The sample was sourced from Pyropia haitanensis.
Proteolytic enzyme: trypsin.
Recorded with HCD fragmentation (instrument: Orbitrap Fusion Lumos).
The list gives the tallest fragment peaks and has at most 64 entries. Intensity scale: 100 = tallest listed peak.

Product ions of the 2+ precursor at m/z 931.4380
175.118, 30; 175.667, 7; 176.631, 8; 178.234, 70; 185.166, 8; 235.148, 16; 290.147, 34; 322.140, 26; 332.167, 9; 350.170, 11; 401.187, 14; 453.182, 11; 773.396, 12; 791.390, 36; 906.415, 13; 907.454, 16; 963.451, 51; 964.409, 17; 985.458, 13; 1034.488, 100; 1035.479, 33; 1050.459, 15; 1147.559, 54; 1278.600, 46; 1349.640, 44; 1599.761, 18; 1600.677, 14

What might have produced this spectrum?
YVSYAMIAGDSSVLDDR
Confidence: 99%

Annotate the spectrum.
1034.488: y10+
1147.559: y11+
963.451: y9+
1278.600: y12+
1349.640: y13+
791.390: y7+
290.147: y2+
175.118: y1+
322.140: int(SYA)
235.148: a2+
906.415: y8+
453.182: int(SYAM)
350.170: b3+
332.167: b3-H2O+